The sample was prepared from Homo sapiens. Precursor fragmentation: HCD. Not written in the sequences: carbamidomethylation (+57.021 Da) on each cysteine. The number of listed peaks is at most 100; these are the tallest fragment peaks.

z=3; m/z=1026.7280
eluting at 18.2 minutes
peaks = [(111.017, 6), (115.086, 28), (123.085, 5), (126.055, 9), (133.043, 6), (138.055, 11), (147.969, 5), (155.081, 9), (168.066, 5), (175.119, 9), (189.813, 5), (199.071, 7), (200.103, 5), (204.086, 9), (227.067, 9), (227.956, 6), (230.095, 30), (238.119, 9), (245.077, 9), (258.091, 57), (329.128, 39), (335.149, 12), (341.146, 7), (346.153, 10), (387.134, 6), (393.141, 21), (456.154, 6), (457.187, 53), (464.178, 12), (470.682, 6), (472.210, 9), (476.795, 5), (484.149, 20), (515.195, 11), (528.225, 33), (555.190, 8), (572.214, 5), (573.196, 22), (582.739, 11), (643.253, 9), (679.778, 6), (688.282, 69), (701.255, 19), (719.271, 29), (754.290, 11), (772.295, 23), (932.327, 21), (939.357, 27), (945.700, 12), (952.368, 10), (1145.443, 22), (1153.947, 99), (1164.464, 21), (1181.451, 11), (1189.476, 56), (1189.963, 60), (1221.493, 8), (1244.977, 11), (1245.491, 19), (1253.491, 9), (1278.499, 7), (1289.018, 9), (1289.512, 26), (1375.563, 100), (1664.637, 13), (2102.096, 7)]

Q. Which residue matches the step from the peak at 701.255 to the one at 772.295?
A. The observed gap, 71.040, agrees with the residue mass of alanine (A), 71.037.

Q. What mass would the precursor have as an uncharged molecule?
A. 3077.162 Da. Working: subtract the proton mass 1.00728 from the m/z, then multiply by 3.

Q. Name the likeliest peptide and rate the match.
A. EDPCAQAPCEQQCEPGGPQGYSCHCR
Chance of being right: 99%
Not ruled out: none in contention

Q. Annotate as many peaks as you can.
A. 175.119 is y1, 335.149 is y2, 472.210 is y3, 719.271 is y5, 939.357 is y7, 1164.464 is y9, 582.739 is y9 2+, 1221.493 is y10, 1278.499 is y11, 1375.563 is y12, 688.282 is y12 2+, 1664.637 is y14, 1153.947 is y19 2+, 1189.476 is y20 2+, 1253.491 is y21 2+, 1289.018 is y22 2+, 245.077 is b2, 573.196 is b5, 701.255 is b6, 772.295 is b7, 679.778 is y12-NH3 2+, 952.368 is y16-NH3 2+, 1145.443 is y19-NH3 2+, 1244.977 is y21-NH3 2+, 227.067 is b2-H2O, 484.149 is b4-H2O, 555.190 is b5-H2O, 754.290 is b7-H2O, 155.081 is PG internal, 200.103 is AQ internal, 230.095 is PC-CO internal, 258.091 is PC internal, 329.128 is PCA internal, 341.146 is EPGG internal, 387.134 is PCE internal, 457.187 is PCAQ internal, 515.195 is PCEQ internal, 528.225 is PCAQA internal, 643.253 is PCEQQ internal, 133.043 is imm. C(cam), 1289.512 is y22 2+ M+1